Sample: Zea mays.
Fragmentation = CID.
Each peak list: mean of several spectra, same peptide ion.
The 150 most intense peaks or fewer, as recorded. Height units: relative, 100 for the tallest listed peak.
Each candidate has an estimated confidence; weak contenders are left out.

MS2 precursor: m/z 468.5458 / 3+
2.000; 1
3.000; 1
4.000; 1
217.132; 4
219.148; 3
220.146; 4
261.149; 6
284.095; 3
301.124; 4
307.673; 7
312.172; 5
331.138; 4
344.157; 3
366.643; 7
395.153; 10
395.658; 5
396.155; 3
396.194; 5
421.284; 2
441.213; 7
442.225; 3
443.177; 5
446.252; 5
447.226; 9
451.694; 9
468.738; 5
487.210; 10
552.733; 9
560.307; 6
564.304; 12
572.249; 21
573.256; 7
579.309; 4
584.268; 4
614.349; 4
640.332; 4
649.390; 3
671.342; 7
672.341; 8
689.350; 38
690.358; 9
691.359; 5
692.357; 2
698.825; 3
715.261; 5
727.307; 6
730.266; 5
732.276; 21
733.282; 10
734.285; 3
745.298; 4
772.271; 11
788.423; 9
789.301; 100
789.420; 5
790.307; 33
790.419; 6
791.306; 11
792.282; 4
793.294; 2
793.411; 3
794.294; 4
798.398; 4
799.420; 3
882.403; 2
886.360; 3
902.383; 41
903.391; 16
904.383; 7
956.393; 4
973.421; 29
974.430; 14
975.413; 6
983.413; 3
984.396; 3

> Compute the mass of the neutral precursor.
1402.616 Da, i.e. (m/z − 1.00728) × 3.

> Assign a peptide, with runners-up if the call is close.
DALMALGC[+57.0215]MEHR [very high]

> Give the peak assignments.
312.172 y2, 331.138 internal LGC[+57.0215], 366.643 y5++, 395.153 y6++, 395.658 y6++ isotope, 396.155 y6++ 2nd isotope, 441.213 y3, 443.177 y7-NH3++, 451.694 y7++, 487.210 y8++, 552.733 y9++, 572.249 y4, 573.256 y4 isotope, 715.261 y5-NH3, 732.276 y5, 733.282 y5 isotope, 734.285 y5 2nd isotope, 772.271 y6-NH3, 789.301 y6, 790.307 y6 isotope, 791.306 y6 2nd isotope, 902.383 y7, 903.391 y7 isotope, 904.383 y7 2nd isotope, 956.393 y8-NH3, 973.421 y8, 974.430 y8 isotope

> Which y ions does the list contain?
y2, y3, y4, y5, y6, y7, y8 and y9.